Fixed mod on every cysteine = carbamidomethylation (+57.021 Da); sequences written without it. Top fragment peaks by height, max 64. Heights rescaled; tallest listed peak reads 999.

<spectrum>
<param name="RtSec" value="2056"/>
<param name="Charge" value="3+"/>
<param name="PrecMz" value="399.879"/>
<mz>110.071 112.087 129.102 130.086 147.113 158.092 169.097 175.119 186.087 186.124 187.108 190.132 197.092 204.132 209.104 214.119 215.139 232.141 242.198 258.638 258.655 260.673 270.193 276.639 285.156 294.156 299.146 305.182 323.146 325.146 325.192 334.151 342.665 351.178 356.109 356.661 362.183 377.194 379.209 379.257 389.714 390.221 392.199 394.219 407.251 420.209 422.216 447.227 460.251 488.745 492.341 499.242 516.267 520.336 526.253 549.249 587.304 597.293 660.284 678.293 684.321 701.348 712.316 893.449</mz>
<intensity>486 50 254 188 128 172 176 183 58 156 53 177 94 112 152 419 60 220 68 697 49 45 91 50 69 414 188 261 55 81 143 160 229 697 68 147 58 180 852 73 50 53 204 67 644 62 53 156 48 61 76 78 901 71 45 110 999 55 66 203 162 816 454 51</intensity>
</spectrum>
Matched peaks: 147.113 is y1, 204.132 is y2, 305.182 is y3, 420.209 is y4, 549.249 is y5, 678.293 is y6, 270.193 is b2, 407.251 is b3, 520.336 is b4, 260.673 is b4(2+), 325.192 is b5(2+), 389.714 is b6(2+), 893.449 is b7, 447.227 is b7(2+), 129.102 is y1-H2O, 130.086 is y1-NH3, 186.124 is y2-H2O, 187.108 is y2-NH3, 660.284 is y6-H2O, 390.221 is b3-NH3, 488.745 is b8-H2O(2+), 242.198 is a2, 379.257 is a3, 492.341 is a4, 110.071 is imm H, 112.087 is imm R-NH3
Interpretation: RIHIEEDTGK [99%]
Modified residues: none; Intensity explained: 28%; Bonds covered: 8 of 9; Order taken from the database: R1-I2

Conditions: Protease: trypsin. Which instrument and fragmentation? Orbitrap Exploris 480 and HCD.